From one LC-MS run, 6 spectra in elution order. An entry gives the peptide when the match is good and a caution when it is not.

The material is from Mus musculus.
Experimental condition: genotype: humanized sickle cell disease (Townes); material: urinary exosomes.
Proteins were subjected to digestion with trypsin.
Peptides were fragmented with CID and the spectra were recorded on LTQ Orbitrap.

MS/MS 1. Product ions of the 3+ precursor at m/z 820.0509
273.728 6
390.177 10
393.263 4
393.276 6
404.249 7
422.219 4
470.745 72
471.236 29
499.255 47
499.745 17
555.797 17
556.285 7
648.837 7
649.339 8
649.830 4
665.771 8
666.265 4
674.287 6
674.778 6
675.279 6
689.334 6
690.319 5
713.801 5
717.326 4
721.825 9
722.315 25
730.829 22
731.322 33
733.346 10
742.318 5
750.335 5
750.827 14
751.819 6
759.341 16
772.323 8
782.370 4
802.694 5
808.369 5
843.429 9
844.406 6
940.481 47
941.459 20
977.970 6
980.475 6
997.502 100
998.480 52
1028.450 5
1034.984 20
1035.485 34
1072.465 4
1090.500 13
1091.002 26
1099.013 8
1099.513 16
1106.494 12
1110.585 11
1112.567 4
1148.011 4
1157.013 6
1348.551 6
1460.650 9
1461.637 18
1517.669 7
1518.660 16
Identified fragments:
ion	m/z
y4	404.249
y8	843.429
y8(2+)	422.219
y9 +P	940.481
y9(2+)	470.745
y10 +G	997.502
y10(2+)	499.255
y11 +I	1110.585
y11(2+)	555.797
y12(2+) +W	648.837
y18(2+)	977.970
y19(2+) +N	1034.984
y20(2+) +Q	1099.013
b3 +NFQ	390.177
b6 +NGK	689.334
b11	1348.551
b11(2+)	674.778
b12 +I	1461.637
b12(2+)	731.322
b13 +G	1518.660
y10-NH3	980.475
y20-NH3(2+)	1090.500
b11-H2O(2+)	665.771
b11-NH3(2+)	666.265
b12-H2O(2+)	722.315
b13-H2O(2+)	750.827
b21-NH3(2+)	1148.011
y12(2+) 13C	649.339
b11(2+) 13C	675.279
y19(2+) 13C	1035.485
y20-NH3(2+) 13C	1091.002
y20(2+) 13C	1099.513
Ranked matches:
1. NFQNGKDQN[Deamidated]DWIGPPNNNGVTK [low, 40%]
2. NFQN[Deamidated]GKDQNDWIGPPNNNGVTK [very low, 35%]
3. NFQNGKDQ[Deamidated]NDWIGPPNNNGVTK [very low, 15%]
The peaks do not settle the modification site.

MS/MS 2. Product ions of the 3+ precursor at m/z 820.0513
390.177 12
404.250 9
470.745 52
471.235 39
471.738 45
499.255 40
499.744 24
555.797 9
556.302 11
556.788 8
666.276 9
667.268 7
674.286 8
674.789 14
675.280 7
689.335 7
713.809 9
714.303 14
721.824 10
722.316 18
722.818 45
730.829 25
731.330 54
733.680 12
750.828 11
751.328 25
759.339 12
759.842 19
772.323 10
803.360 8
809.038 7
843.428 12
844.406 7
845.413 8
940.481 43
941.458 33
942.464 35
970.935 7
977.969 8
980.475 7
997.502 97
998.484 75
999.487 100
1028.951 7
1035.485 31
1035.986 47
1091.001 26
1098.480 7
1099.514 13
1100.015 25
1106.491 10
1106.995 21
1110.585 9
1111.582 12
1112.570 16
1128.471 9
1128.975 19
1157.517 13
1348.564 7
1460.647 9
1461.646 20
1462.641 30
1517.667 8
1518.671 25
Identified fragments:
ion	m/z
y4	404.250
y8	843.428
y9 +P	940.481
y9(2+)	470.745
y10 +G	997.502
y10(2+)	499.255
y11 +I	1110.585
y11(2+)	555.797
y18(2+)	977.969
b3 +NFQ	390.177
b6 +NGK	689.335
b11	1348.564
b11(2+)	674.789
b12 +I	1461.646
b12(2+)	731.330
b13 +G	1518.671
b13(2+)	759.842
b17(2+)	970.935
y10-NH3	980.475
b11-NH3(2+)	666.276
b12-H2O(2+)	722.316
b12-NH3(2+)	722.818
b13-H2O(2+)	750.828
b13-NH3(2+)	751.328
y11(2+) 13C	556.302
y11 13C	1111.582
b12 13C	1462.641
Ranked matches:
1. NFQNGKDQN[Deamidated]DWIGPPNNNGVTK [very low, 30%]
2. NFQNGKDQNDWIGPPNNN[Deamidated]GVTK [very low, 25%]
3. NFQNGKDQ[Deamidated]NDWIGPPNNNGVTK [very low, 10%]
4. NFQN[Deamidated]GKDQNDWIGPPNNNGVTK [very low, 10%]
The peaks do not settle the modification site.

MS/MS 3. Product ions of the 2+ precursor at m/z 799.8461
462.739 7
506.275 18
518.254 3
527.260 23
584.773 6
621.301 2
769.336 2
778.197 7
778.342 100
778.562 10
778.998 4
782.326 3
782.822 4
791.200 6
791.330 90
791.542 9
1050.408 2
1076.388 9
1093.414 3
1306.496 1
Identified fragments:
ion	m/z
y4	506.275
y5 +D	621.301
y7(2+) +FR	462.739
y8(2+) +E	527.260
y9(2+) +D	584.773
b9	1093.414
y8-H2O(2+)	518.254
b9-NH3	1076.388
b11-NH3	1306.496
precursor-NH3(2+)	791.330
Ranked matches:
1. [Carbamyl]-SGNEDEFRDMVTR [very low, 35%]

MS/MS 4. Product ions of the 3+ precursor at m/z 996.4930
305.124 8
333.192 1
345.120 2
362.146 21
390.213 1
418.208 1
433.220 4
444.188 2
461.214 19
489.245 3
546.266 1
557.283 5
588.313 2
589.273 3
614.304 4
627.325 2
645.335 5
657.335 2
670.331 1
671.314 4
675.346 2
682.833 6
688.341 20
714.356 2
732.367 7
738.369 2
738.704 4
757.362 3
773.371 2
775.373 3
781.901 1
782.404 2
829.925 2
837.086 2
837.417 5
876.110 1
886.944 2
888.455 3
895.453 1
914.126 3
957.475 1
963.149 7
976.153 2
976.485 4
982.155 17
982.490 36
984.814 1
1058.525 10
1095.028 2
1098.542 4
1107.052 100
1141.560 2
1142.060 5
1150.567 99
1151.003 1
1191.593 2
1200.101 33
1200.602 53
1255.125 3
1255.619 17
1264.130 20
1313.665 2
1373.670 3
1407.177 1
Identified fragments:
ion	m/z
y5	773.371
y8(2+) +PSR	557.283
y9(2+) +N	614.304
y10(2+) +H	682.833
y11(2+) +V	732.367
y12(2+) +V	781.901
y14(2+) +NV	888.455
y17(2+) +PNE	1058.525
y18(2+) +P	1107.052
y19(2+) +S	1150.567
y20(2+) +V	1200.101
y21(2+) +Q	1264.130
y22(2+) +V	1313.665
y24(3+) +GG	914.126
y25(3+) +F	963.149
b3 +[Carbamyl]-GFG	305.124
b4 +G	362.146
b5 +V	461.214
b6 +Q	589.273
b7 +V	688.341
b8 +S	775.373
b25(2+)	1407.177
y18-NH3(2+)	1098.542
y19-H2O(2+)	1141.560
y19-NH3(2+)	1142.060
y20-NH3(2+)	1191.593
y21-H2O(2+)	1255.125
y21-NH3(2+)	1255.619
b7-H2O	670.331
b7-NH3	671.314
b8-H2O	757.362
a5	433.220
y12(2+) 13C	782.404
y20(2+) 13C	1200.602
Ranked matches:
1. [Carbamyl]-GFGGVQVSPPNENVVVHNPSRPWWER [high, 85%]
PTMs: carbamylation on the N-terminus; Molecular formula: C134H195N41O38; Theoretical neutral mass: 2986.4587 Da; Intensity explained: 81%; Bonds covered: 17 of 25; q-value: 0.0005

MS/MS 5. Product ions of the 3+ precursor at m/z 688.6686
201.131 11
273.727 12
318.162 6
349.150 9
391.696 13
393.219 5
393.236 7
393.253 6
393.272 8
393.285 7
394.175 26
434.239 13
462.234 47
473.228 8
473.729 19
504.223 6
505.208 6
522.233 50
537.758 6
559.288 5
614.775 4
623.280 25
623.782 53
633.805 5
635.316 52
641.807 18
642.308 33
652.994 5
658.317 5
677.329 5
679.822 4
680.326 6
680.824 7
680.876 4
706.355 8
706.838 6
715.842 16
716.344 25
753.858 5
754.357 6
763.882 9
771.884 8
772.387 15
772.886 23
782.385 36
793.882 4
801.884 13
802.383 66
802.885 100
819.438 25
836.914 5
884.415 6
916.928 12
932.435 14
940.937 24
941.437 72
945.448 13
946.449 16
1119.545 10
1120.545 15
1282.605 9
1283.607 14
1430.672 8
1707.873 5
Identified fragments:
ion	m/z
y3 +C[Carbamidomethyl]SK	394.175
y4 +Q	522.233
y5 +I	635.316
y5(2+)	318.162
y6 +F	782.385
y6(2+)	391.696
y7 +Y	945.448
y7(2+)	473.228
y10(2+) +N[Deamidated]GQ	623.280
y11(2+) +L	679.822
y13(2+) +PF	801.884
b5	462.234
b6 +P	559.288
b7 +F	706.355
b8 +L	819.438
b11 +N[Deamidated]GQ	1119.545
b12 +Y	1282.605
y4-H2O	504.223
y4-NH3	505.208
a5	434.239
GQY internal	349.150
PFLN[Deamidated]GQ internal	658.317
y11(2+) 13C	680.326
y11(2+) 13C2	680.824
Ranked matches:
1. AIGGYPFLN[Deamidated]GQYFIQC[Carbamidomethyl]SK [high, 90%]
2. AIGGYPFLNGQ[Deamidated]YFIQC[Carbamidomethyl]SK [very low, 10%]
The peaks do not settle the modification site.
PTMs: deamidation on N9 and carbamidomethylation on C16; Molecular formula: C96H138N22O27S; Theoretical neutral mass: 2062.9822 Da; Intensity explained: 37%; Bonds covered: 9 of 17; Source protein: Napsin-A (Napsa, O09043)

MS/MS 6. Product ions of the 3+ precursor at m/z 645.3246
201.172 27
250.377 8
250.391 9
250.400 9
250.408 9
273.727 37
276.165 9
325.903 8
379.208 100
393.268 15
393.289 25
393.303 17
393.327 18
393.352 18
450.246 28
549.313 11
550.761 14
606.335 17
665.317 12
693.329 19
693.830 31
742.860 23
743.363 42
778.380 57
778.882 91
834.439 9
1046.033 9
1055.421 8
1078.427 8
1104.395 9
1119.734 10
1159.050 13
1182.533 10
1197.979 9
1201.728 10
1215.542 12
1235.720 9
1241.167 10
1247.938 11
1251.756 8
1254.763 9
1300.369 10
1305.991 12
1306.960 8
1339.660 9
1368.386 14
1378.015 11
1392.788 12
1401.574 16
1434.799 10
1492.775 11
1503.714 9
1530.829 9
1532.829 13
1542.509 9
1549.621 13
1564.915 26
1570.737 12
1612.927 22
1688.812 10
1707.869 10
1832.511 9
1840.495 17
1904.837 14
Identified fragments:
ion	m/z
y3 +GFR	379.208
y4 +A	450.246
y5 +V	549.313
y6 +G	606.335
y8 +DI	834.439
b9(2+)	550.761
b10 +D	1215.542
b12(2+) +IG	693.329
b13(2+) +V	742.860
b14(2+) +A	778.380
b12(2+) 13C	693.830
b14(2+) 13C	778.882
Ranked matches:
1. [Carbamyl]-VADYMNHLIDIGVAGFR [very low, 30%]